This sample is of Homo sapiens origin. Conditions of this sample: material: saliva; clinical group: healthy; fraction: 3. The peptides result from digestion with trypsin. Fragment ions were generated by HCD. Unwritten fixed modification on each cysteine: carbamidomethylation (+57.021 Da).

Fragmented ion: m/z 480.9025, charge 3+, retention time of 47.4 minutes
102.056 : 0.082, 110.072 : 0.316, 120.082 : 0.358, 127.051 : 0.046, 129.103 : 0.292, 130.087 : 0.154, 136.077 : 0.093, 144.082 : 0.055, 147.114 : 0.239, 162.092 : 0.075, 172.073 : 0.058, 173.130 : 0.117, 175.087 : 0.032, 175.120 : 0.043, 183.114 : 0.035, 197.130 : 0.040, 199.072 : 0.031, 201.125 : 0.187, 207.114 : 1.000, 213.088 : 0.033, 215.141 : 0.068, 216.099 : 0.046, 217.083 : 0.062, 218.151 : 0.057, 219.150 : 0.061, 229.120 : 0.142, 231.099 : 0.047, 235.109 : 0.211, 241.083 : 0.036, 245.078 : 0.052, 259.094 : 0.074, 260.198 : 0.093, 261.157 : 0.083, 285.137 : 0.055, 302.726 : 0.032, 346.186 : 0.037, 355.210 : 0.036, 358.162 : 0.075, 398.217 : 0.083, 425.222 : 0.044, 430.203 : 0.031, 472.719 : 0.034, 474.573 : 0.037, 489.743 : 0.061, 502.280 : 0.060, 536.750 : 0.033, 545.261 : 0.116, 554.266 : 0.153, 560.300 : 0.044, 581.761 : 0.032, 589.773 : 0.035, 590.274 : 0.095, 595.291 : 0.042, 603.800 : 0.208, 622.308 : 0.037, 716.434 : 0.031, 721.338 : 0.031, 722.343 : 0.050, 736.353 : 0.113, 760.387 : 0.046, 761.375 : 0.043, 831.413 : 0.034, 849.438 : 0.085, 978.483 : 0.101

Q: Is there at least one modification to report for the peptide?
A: No, there is none to report.

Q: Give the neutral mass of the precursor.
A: In daltons, 1439.686, from (m/z − 1.00728) × 3.

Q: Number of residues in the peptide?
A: The peptide is 12 residues long.

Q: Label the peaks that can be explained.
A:
m/z 147.114: y1 +K
m/z 261.157: y2 +N
m/z 398.217: y3 +H
m/z 622.308: y5 +SH
m/z 736.353: y6 +N
m/z 849.438: y7 +L
m/z 425.222: y7^2
m/z 978.483: y8 +E
m/z 489.743: y8^2
m/z 554.266: y9^2 +E
m/z 603.800: y10^2 +V
m/z 235.109: b2 +SF
m/z 129.103: y1-H2O
m/z 130.087: y1-NH3
m/z 545.261: y9-H2O^2
m/z 595.291: y10-NH3^2
m/z 207.114: a2
m/z 201.125: VE-CO internal
m/z 229.120: VE internal
m/z 231.099: EE-CO internal
m/z 241.083: EE-H2O internal
m/z 259.094: EE internal
m/z 358.162: VEE internal
m/z 102.056: imm(E)
m/z 110.072: imm(H)
m/z 120.082: imm(F)

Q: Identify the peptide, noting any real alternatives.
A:
1. SFVEELNSHHNK, confident, 99%

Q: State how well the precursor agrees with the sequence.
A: Compared with the calculated m/z (480.9004), the error amounts to +4.4 ppm.